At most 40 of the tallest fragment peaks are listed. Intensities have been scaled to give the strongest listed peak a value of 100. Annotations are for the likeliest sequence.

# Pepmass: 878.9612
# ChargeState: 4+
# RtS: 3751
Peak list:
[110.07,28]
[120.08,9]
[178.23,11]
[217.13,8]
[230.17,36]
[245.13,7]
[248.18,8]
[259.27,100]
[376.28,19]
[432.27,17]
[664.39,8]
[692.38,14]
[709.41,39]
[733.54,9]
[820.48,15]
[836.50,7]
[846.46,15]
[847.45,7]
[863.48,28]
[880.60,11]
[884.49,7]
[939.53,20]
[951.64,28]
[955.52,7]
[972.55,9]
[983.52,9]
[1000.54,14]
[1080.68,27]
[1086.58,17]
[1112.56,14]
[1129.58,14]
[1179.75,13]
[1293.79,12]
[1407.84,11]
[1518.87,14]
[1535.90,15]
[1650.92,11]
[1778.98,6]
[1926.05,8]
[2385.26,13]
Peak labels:
| m/z | ion |
|---|---|
| 376.28 | y_1 |
| 733.54 | y_2 |
| 880.60 | y_3 |
| 951.64 | y_4 |
| 1080.68 | y_5 |
| 1179.75 | y_6 |
| 1293.79 | y_7 |
| 1407.84 | y_8 |
| 1535.90 | y_9 |
| 1650.92 | y_10 |
| 1778.98 | y_11 |
| 1926.05 | y_12 |
| 2385.26 | y_16 |
| 1518.87 | y_9-NH3 |
| 884.49 | int(PYK[TMT6plex]HE) |
| 110.07 | immonium H |
| 120.08 | immonium F |
| 230.17 | cleaved tag |
Potential peptides:
  [Acetyl]-TTPYK[TMT6plex]HEPFTNFQDQNNVEAFK[TMT6plex]K[TMT6plex] (prob. 90%)
Elemental formula: C152[13C]12H245N36[15N]3O46 | Error: -5.3 ppm | Bond coverage: 13 of 22 | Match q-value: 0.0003

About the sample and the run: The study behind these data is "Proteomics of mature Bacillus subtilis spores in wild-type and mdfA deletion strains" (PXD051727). Species: Bacillus subtilis PY79. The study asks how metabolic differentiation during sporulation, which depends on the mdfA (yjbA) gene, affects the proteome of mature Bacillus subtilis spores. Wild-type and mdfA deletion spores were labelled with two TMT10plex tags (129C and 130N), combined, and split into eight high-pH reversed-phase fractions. Experimental condition: strain: PY79; material: mature spores; extract: high pH reversed-phase peptide fraction; fraction: 5. The digesting enzyme was trypsin. MS/MS acquired on Orbitrap Fusion.